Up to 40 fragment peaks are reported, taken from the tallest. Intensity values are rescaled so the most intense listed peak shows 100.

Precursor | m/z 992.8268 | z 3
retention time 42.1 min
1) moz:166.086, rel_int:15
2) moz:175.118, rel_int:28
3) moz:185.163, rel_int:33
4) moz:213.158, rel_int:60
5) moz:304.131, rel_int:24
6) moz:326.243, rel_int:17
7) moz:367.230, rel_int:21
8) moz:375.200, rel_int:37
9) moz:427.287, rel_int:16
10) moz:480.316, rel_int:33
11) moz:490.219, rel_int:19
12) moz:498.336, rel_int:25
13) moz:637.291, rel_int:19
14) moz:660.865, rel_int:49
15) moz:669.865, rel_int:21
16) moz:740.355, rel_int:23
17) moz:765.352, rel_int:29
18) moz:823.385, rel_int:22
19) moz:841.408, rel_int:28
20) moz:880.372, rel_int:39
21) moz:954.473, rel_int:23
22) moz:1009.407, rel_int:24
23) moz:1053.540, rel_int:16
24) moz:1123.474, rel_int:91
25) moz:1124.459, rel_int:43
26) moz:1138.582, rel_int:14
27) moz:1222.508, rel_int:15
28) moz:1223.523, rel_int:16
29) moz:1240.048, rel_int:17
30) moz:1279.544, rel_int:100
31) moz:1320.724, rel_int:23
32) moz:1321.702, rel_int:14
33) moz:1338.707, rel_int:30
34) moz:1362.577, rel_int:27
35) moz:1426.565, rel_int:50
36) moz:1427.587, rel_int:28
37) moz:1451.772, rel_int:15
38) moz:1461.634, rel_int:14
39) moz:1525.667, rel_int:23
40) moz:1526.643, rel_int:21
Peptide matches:
- VILTAPGKNEDVTIVM(ox)GVNEDQFDAER (confidence 99%)
PTMs: oxidation on M16 | Chemical formula: C127H206N34O46S | Calculated mass: 2975.4546 Da | Precursor error: +1.3 ppm | Intensity explained: 72% | Cleavages seen: 16 of 26 | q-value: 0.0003 | Protein: Glyceraldehyde-3-phosphate dehydrogenase 2 (gapB, O34425) | Precursor neutral mass: 2975.459 Da
What each peak is:
1) moz:166.086, rel_int:15, ann:unknown
2) moz:175.118, rel_int:28, ann:y1
3) moz:185.163, rel_int:33, ann:a2
4) moz:213.158, rel_int:60, ann:b2
5) moz:304.131, rel_int:24, ann:int(VM(ox)G)
6) moz:326.243, rel_int:17, ann:b3
7) moz:367.230, rel_int:21, ann:unknown
8) moz:375.200, rel_int:37, ann:y3
9) moz:427.287, rel_int:16, ann:b4
10) moz:480.316, rel_int:33, ann:b5-H2O
11) moz:490.219, rel_int:19, ann:y4
12) moz:498.336, rel_int:25, ann:b5
13) moz:637.291, rel_int:19, ann:y5
14) moz:660.865, rel_int:49, ann:b13-H2O^2
15) moz:669.865, rel_int:21, ann:b13^2
16) moz:740.355, rel_int:23, ann:unknown
17) moz:765.352, rel_int:29, ann:y6
18) moz:823.385, rel_int:22, ann:unknown
19) moz:841.408, rel_int:28, ann:unknown
20) moz:880.372, rel_int:39, ann:y7
21) moz:954.473, rel_int:23, ann:unknown
22) moz:1009.407, rel_int:24, ann:y8
23) moz:1053.540, rel_int:16, ann:unknown
24) moz:1123.474, rel_int:91, ann:y9
25) moz:1124.459, rel_int:43, ann:unknown
26) moz:1138.582, rel_int:14, ann:unknown
27) moz:1222.508, rel_int:15, ann:unknown
28) moz:1223.523, rel_int:16, ann:unknown
29) moz:1240.048, rel_int:17, ann:unknown
30) moz:1279.544, rel_int:100, ann:y11
31) moz:1320.724, rel_int:23, ann:b13-H2O
32) moz:1321.702, rel_int:14, ann:b13-NH3
33) moz:1338.707, rel_int:30, ann:b13
34) moz:1362.577, rel_int:27, ann:y12-CH4SO
35) moz:1426.565, rel_int:50, ann:y12
36) moz:1427.587, rel_int:28, ann:unknown
37) moz:1451.772, rel_int:15, ann:unknown
38) moz:1461.634, rel_int:14, ann:unknown
39) moz:1525.667, rel_int:23, ann:y13
40) moz:1526.643, rel_int:21, ann:unknown

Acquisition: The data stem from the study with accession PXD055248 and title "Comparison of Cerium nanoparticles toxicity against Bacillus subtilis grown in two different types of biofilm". Organism of origin: Bacillus subtilis. Peptides were generated by digestion with trypsin. Acquisition was done on Q Exactive.